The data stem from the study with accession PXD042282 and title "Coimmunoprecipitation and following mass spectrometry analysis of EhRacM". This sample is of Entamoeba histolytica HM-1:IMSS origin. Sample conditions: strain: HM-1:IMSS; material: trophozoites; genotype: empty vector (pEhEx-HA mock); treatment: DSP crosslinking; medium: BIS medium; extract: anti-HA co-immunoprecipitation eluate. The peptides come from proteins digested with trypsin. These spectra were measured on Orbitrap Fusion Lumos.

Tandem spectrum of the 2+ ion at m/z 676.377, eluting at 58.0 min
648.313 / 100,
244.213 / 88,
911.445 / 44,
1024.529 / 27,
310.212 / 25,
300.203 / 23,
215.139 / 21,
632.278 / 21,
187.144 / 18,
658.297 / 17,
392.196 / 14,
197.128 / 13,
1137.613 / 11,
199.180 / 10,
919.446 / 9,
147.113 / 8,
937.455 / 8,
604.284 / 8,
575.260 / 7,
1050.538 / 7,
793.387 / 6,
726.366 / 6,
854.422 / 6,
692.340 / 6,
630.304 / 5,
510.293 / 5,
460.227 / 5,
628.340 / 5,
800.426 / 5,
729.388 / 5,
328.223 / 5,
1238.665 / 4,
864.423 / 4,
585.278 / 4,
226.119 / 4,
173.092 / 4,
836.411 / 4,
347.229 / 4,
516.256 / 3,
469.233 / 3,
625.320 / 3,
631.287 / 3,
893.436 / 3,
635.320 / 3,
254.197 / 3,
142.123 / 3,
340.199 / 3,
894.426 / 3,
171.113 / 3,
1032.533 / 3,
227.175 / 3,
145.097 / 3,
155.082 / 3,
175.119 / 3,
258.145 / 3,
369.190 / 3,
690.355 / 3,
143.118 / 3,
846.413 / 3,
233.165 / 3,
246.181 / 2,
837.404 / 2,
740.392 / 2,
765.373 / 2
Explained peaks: {"147.113": "y(1)", "187.144": "a(2)", "197.128": "b(2)-18", "215.139": "b(2)", "246.181": "y(2)", "310.212": "b(3)-18", "328.223": "b(3)", "347.229": "y(3)", "510.293": "y(4)", "625.320": "y(5)", "726.366": "y(6)", "836.411": "y(7)-18", "837.404": "y(7)-17", "854.422": "y(7)", "893.436": "y(8)-18", "894.426": "y(8)-17", "911.445": "y(8)", "1024.529": "y(9)", "1137.613": "y(10)", "1238.665": "y(11)"}
Peptide call: ITIIGQTDYTVK, almost certain
Calculated mass: 1350.7395 Da | Intensity explained: 33% | Bond coverage: 11 of 11 | Stretches of unproven order: none
Further peaks fit a co-eluting peptide: LM[+15.9949]NHPGVATILATGGNAM[+15.9949]VK [z=3] - y(6) 635.320, y(7) 692.340, b(7) 765.373, y(8) 793.387, y(9) 864.423, b(9) 937.455, b(10) 1050.538